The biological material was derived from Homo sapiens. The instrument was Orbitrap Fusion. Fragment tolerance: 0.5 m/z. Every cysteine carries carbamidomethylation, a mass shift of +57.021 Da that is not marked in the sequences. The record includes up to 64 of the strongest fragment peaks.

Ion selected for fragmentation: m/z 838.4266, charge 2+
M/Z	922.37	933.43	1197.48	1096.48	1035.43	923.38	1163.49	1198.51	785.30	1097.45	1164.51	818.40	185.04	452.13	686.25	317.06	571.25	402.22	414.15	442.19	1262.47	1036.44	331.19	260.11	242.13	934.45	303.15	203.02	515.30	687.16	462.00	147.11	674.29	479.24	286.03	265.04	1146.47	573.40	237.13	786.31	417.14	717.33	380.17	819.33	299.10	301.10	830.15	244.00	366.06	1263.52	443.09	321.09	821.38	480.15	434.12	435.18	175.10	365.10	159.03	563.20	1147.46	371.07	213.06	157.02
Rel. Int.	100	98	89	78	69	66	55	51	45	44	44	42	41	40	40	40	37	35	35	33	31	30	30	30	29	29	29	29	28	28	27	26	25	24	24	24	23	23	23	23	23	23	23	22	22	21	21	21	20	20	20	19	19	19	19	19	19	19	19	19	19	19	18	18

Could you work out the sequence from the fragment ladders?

Given a precursor m/z of 838.4266 and a charge of 2+, the neutral mass equals 1674.839 Da.

The y series is read from the C-terminus and starts from water plus a proton (19.018):
y? 185.04: +166.02 = residues not identified by this step
y? 371.07: +186.03 = W
y? 442.19: +71.12 = A
y? 571.25: +129.06 = E
y? 686.25: +115.00 = D
y? 785.30: +99.05 = V
y? 922.37: +137.07 = H
y? 1035.43: +113.06 = L/I
y? 1163.49: +128.06 = K/Q
y? 1262.47: +98.98 = V
The whole peptide (MH+) lies 413.38 above the last y ion, matching residues not identified by this step

Take a proton (1.007) as the start and read the b series from the N-terminus:
b? 286.03: +285.02 = a gap consistent with E + R, or V + W
b? 414.15: +128.12 = K/Q

Partial sequence: [285.02](K/Q)V(K/Q)LHVDEAW[166.02]. Read L as L or I.

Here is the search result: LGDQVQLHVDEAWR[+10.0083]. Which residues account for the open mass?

- LGD: calculated 285.132, observed 285.02
- R[+10.0083]: calculated 166.109, observed 166.02
Whole peptide: calculated 1674.835 Da, measured 1674.839.

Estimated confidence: very strong
Explained peaks:
imm(W)	159.03
y1+	185.04
b3+	286.03
y2+	371.07
b4+	414.15
y3+	442.19
y4+	571.25
y9-H2O++	573.40
y5+	686.25
y6+	785.30
y6+ 13C	786.31
y7+	922.37
y7+ 13C	923.38
y8+	1035.43
y8+ 13C	1036.44
y9-NH3+	1146.47
y9-NH3+ 13C	1147.46
y9+	1163.49
y9+ 13C	1164.51
y10+	1262.47
y10+ 13C	1263.52